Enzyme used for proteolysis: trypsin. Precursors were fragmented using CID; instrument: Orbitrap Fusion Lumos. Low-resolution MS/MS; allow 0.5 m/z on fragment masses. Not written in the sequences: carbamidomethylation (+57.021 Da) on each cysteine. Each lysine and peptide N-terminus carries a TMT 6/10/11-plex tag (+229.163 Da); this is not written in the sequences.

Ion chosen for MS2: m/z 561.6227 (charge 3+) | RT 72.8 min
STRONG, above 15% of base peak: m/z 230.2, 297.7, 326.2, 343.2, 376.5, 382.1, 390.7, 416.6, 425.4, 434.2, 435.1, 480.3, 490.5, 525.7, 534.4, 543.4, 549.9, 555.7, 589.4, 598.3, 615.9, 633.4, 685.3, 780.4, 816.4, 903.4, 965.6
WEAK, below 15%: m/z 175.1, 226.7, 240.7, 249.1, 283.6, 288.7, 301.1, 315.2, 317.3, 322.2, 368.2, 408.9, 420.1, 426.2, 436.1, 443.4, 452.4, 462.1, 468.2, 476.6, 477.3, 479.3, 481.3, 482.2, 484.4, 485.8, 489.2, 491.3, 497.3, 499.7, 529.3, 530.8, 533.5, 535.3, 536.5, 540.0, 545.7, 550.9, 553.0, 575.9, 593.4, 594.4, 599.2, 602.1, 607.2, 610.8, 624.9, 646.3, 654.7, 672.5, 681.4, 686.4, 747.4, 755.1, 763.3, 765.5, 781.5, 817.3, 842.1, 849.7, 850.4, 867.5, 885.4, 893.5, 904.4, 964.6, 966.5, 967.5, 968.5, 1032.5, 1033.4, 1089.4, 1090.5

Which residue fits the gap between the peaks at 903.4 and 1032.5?
The peaks are 129.1 apart, matching glutamate (E) with residue mass 129.0.

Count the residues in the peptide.
12 residues.

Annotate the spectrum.
175.1 -> y1+, 240.7 -> b2++, 297.7 -> b3++, 315.2 -> a1+, 322.2 -> y2+, 326.2 -> b4++, 343.2 -> b1+, 390.7 -> b5++, 425.4 -> b6-H2O++, 434.2 -> b6++, 480.3 -> b2+, 481.3 -> b2+ isotope, 499.7 -> b7++, 534.4 -> b8-H2O++, 543.4 -> b8++, 555.7 -> parent-H2O+++, 594.4 -> b3+, 598.3 -> y4+, 599.2 -> y4+ isotope, 615.9 -> b9-H2O++, 624.9 -> b9++, 633.4 -> b4-H2O+, 681.4 -> b10++, 685.3 -> y5+, 686.4 -> y5+ isotope, 780.4 -> b5+, 781.5 -> b5+ isotope, 816.4 -> y6+, 817.3 -> y6+ isotope, 867.5 -> b6+, 885.4 -> y7-H2O+, 903.4 -> y7+, 904.4 -> y7+ isotope, 1032.5 -> y8+, 1033.4 -> y8+ isotope, 1089.4 -> y9+, 1090.5 -> y9+ isotope

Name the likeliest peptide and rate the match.
IHNGESMSYLFR
Match confidence: secure

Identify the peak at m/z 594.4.
The ion b3+ accounts for m/z 594.4: the first 3 residues (IHN), charge 1+.

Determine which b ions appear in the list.
b1, b2, b3, b4, b5, b6, b7, b8, b9 and b10.

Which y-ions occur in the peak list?
y1, y2, y4, y5, y6, y7, y8 and y9.